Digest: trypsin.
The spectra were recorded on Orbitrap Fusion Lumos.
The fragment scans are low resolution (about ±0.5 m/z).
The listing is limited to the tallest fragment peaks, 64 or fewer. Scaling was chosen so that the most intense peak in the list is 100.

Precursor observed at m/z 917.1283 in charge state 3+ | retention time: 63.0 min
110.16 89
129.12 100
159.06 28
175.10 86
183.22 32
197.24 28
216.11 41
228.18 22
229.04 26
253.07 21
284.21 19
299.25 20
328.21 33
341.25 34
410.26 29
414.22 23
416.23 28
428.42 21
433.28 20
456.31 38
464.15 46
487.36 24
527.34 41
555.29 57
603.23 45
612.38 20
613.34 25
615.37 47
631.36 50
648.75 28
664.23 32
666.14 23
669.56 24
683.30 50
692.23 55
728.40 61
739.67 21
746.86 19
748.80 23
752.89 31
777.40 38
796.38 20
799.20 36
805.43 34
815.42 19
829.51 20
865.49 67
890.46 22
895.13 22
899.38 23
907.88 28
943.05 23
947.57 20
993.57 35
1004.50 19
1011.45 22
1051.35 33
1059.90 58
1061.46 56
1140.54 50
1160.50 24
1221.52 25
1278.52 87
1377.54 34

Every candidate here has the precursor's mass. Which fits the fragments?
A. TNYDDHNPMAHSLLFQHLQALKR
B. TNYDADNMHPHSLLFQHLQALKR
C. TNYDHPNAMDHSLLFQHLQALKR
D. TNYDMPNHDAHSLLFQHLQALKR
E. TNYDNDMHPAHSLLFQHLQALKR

Answer: C, TNYDHPNAMDHSLLFQHLQALKR. Matching the b and y ions to the spectrum gives 17 for A, 17 for B, 19 for C, 17 for D and 17 for E.

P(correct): 99%
Labelled peaks: [(110.16, "immonium H"), (175.10, "y_1"), (865.49, "y_7"), (728.40, "y_6"), (1059.90, "y_18++"), (692.23, "b_12++"), (1140.54, "y_9"), (631.36, "b_5"), (615.37, "y_5"), (216.11, "b_2"), (456.31, "y_11+++"), (993.57, "y_8"), (805.43, "b_14++"), (752.89, "y_19+++"), (648.75, "b_11++"), (416.23, "y_3"), (613.34, "y_15+++ or b_5-H2O"), (487.36, "y_4"), (943.05, "b_16++"), (748.80, "b_13++"), (1011.45, "b_17++ or y_17++"), (433.28, "y_7++"), (796.38, "b_14-H2O++ or y_13++")]